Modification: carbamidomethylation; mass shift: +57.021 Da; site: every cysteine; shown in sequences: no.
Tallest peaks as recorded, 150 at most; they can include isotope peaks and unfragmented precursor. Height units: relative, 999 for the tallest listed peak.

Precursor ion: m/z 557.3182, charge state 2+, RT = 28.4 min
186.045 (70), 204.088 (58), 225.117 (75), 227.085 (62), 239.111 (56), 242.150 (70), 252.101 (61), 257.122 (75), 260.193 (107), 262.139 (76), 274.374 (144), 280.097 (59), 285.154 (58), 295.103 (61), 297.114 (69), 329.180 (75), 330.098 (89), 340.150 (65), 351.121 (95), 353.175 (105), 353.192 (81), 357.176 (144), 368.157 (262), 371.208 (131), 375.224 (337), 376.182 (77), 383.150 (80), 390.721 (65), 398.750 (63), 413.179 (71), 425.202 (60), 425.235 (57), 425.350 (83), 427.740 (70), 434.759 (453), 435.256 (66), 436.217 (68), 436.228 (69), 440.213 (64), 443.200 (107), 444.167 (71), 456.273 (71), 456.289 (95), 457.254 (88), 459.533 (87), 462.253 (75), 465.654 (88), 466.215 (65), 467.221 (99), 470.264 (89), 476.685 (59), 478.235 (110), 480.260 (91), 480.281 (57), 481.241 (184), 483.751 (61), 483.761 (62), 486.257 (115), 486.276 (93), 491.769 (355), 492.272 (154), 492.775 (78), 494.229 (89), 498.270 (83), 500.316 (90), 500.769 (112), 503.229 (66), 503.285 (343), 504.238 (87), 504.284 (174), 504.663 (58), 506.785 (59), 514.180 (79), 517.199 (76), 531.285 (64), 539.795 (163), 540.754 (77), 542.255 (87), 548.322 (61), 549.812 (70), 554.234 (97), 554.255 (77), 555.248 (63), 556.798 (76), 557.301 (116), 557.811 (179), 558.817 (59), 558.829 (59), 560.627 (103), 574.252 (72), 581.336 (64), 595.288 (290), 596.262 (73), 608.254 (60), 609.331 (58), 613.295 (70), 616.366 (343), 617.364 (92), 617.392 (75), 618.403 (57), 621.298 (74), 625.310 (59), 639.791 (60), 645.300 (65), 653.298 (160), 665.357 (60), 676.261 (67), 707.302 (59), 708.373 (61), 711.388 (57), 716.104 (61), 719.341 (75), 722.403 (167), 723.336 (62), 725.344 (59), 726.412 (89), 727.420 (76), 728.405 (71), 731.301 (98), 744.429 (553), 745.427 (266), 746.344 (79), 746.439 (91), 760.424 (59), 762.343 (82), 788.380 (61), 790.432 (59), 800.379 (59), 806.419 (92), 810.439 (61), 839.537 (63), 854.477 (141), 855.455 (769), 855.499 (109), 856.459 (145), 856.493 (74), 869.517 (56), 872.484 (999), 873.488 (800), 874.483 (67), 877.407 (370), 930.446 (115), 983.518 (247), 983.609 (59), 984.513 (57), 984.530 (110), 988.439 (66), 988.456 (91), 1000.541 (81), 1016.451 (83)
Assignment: LQQQLQDIK
ID confidence: 99%
PTMs: none
Monoisotopic mass: 1112.6190 Da
Bond coverage: 7 of 8
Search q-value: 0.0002
Observed mass: 1112.622 Da
Ions assigned: y2 (260.19), y3 (375.22), y4 (503.29), y5 (616.37), y6 (744.43), y7 (872.48), y8 (1000.54), y8++ (500.77), b2 (242.15), b4 (498.27), y4-NH3 (486.26), y6-H2O (726.41), y7-H2O (854.48), y7-NH3 (855.46), y7-H2O++ (427.74), y8-NH3 (983.52), y8-H2O++ (491.77), b4-H2O (480.26), b4-NH3 (481.24), precursor-H2O++ (548.32), internal LQD (357.18), internal LQDI (470.26), y8-H2O++ isotope (492.27), y8-H2O++ 2nd isotope (492.78), y4 isotope (504.28), y5 isotope (617.36), y6-H2O isotope (727.42), y6 isotope (745.43), y7-NH3 isotope (856.46), y7 isotope (873.49), y8-NH3 isotope (984.51), y8-NH3 isotope (984.53)

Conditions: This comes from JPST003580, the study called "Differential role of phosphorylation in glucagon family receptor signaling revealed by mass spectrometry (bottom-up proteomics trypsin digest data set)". Taxon: Homo sapiens. Sample details: strain: FreeStyle 293-F; material: cells; treatment: biotinylated GCGR antagonist; dose: 1 µM; time: 10 min. Digestion was done with trypsin.